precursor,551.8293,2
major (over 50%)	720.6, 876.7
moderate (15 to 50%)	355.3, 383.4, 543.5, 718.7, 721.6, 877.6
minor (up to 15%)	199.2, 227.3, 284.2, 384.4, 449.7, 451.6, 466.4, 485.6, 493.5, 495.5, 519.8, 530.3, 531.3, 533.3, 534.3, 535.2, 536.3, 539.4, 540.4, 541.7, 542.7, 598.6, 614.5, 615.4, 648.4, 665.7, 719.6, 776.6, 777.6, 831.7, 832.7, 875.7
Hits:
* LLGVPESFLK: good, 90%
Chemical formula: C53H87N11O14
Precursor error: +0.6 ppm
Bonds covered: 4 of 9
Precursor neutral mass: 1101.644 Da
Residues whose order the peaks leave open: P5-K10
Annotated peaks: 199.2 -> a2+, 227.3 -> b2+, 284.2 -> b3+, 355.3 -> a4+, 383.4 -> b4+, 384.4 -> b4+ M+1, 495.5 -> y9++, 542.7 -> parent-H2O++, 720.6 -> y6+, 721.6 -> y6+ M+1, 876.7 -> y8+, 877.6 -> y8+ M+1

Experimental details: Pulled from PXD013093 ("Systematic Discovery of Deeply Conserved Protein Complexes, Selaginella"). The analysed material came from Selaginella moellendorffii. The sample: run type: fraction series; material: green tissue; extract: native protein extract, size exclusion chromatography; fraction: SEC fraction 20. The digestion used trypsin. Instrument of acquisition: Orbitrap Fusion Lumos. Fragment masses are of low resolution, good to about 0.5 m/z.